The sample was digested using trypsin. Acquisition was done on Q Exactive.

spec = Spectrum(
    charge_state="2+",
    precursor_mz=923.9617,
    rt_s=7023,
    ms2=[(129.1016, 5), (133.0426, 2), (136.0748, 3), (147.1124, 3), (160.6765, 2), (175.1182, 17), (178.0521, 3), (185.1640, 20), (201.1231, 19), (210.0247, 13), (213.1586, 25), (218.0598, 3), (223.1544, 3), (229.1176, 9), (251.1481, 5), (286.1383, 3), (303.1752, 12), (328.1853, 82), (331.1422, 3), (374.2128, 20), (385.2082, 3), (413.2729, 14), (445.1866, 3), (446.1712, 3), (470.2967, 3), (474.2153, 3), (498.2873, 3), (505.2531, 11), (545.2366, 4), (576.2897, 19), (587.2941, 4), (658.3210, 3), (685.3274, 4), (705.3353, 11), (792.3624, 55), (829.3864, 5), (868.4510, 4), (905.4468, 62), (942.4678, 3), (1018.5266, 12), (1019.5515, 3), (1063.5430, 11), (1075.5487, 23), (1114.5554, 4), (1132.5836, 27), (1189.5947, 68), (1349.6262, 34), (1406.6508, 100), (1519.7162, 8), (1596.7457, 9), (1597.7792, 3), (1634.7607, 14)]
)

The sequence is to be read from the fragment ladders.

Precursor m/z = 923.9617, charge = 2+, neutral mass = 1845.909 Da.

y series, read from the C-terminus, beginning at water plus a proton (19.018):
y1 175.1182: +156.1004 = R
y2 303.1752: +128.0570 = Q
y3 374.2128: +71.0376 = A
y4 505.2531: +131.0403 = M
y5 576.2897: +71.0366 = A
y6 705.3353: +129.0456 = E
y7 792.3624: +87.0271 = S
y8 905.4468: +113.0844 = L/I
y9 1018.5266: +113.0798 = L/I
y10 1075.5487: +57.0221 = G
y11 1132.5836: +57.0349 = G
y12 1189.5947: +57.0111 = G
y13 1349.6262: +160.0315 = C(+57.02)
y14 1406.6508: +57.0246 = G
y15 1519.7162: +113.0654 = L/I
y16 1634.7607: +115.0445 = D
Difference between MH+ and the last y ion: 212.16 = a gap (could be L/I + V, in either order)

b-ion ladder, read starting at the N-terminus, from a single proton (1.007):
b2 213.1586: +212.1513 = a gap (could be L/I + V, in either order)
b3 328.1853: +115.0267 = D
b5 498.2873: +170.1020 = a gap (could be A + V, or G + L/I, in either order)
b6 658.3210: +160.0337 = C(+57.02)
b 829.3864: +171.0654 = a gap (could be G + N, in either order)
b 942.4678: +113.0814 = L/I

Reading, N- to C-terminus: <212.1513>DLGC(cam)GGGLLSEAMAQR (unresolved stretches are given as masses). L stands for leucine or isoleucine, which have the same mass.

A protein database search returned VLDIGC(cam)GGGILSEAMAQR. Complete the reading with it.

212.1513 Da is VL, whose residues add up to 212.152.
The whole peptide comes to 1845.908 Da, against 1845.909 measured.

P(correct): 0.99
Fragment matches: {"133.0426": "imm(C(cam))", "175.1182": "y1", "185.1640": "a2", "201.1231": "internal-LS", "213.1586": "b2", "218.0598": "internal-GC(cam)", "229.1176": "internal-LD", "286.1383": "internal-DIG", "303.1752": "y2", "328.1853": "b3", "331.1422": "internal-IGC(cam)", "374.2128": "y3", "446.1712": "internal-DIGC(cam)", "470.2967": "a5", "498.2873": "b5", "505.2531": "y4", "576.2897": "y5", "658.3210": "b6", "705.3353": "y6", "792.3624": "y7", "829.3864": "b9", "905.4468": "y8", "942.4678": "b10", "1018.5266": "y9", "1075.5487": "y10", "1114.5554": "y11-H2O", "1132.5836": "y11", "1189.5947": "y12", "1349.6262": "y13", "1406.6508": "y14", "1519.7162": "y15", "1634.7607": "y16"}